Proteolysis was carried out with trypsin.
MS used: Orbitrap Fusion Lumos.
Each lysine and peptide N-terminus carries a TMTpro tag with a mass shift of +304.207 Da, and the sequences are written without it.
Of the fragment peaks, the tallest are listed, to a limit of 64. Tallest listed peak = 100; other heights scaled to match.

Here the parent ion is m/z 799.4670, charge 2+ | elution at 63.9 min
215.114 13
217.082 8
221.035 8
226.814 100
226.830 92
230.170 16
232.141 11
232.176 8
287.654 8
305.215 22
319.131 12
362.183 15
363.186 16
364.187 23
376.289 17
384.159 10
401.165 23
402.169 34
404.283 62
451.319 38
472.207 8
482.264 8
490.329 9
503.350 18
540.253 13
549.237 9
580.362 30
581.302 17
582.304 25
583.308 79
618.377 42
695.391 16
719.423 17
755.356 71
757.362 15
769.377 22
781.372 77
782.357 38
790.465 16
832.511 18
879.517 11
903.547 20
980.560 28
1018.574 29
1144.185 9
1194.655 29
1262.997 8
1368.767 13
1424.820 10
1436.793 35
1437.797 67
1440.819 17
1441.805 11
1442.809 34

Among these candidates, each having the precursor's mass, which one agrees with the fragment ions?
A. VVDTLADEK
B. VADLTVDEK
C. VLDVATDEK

A, i.e. VVDTLADEK.

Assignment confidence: 0.99
Peaks accounted for: 305.22: intact tag, 376.29: a1, 404.28: b1, 451.32: y1, 482.26: y6-NH3^2, 503.35: b2, 580.36: y2, 618.38: b3, 695.39: y3, 719.42: b4, 790.47: parent-H2O^2, 832.51: b5, 879.52: y5, 903.55: b6, 980.56: y6, 1018.57: b7, 1194.66: y8